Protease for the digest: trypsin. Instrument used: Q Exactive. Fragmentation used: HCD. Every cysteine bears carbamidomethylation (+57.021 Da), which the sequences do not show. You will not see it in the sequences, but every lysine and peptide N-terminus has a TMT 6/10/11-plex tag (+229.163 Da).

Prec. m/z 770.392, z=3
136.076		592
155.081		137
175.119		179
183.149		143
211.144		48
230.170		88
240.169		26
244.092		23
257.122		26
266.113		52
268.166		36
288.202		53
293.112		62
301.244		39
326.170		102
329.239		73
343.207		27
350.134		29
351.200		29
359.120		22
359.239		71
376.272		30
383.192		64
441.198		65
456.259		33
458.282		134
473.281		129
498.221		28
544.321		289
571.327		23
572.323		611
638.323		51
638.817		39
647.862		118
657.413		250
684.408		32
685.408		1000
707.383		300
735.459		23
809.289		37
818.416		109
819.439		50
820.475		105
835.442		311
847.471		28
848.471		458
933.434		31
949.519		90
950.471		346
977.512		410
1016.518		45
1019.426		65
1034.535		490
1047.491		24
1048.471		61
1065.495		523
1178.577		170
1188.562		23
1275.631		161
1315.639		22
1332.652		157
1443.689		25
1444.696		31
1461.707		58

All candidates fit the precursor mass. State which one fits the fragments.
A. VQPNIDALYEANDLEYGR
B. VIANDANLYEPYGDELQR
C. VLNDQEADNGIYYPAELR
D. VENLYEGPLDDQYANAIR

D
Matches among the b and y ions: 2 for A, 2 for B, 3 for C and 21 for D.

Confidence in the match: 99%
Explained peaks: 136.076 = Y immonium, 155.081 = GP internal, 175.119 = y1, 183.149 = PL-CO internal, 211.144 = PL internal, 230.170 = whole tag, 244.092 = EN internal, 257.122 = ANA internal, 268.166 = GPL internal, 288.202 = y2, 293.112 = YE internal, 301.244 = a1, 326.170 = PLD internal, 329.239 = b1, 350.134 = YEG internal, 359.120 = DDQ internal, 359.239 = y3, 383.192 = GPLD internal, 441.198 = PLDD internal, 456.259 = y4-NH3, 458.282 = b2, 473.281 = y4, 544.321 = y5, 572.323 = b3, 638.323 = y11²⁺, 657.413 = a4, 685.408 = b4, 707.383 = y6, 818.416 = y7-NH3, 820.475 = a5, 835.442 = y7, 848.471 = b5, 933.434 = y8-NH3, 949.519 = a6, 950.471 = y8, 977.512 = b6, 1016.518 = b7-H2O, 1034.535 = b7, 1047.491 = y9-H2O, 1048.471 = y9-NH3, 1065.495 = y9, 1178.577 = y10, 1275.631 = y11, 1332.652 = y12, 1443.689 = y13-H2O, 1444.696 = y13-H2O M+1, 1461.707 = y13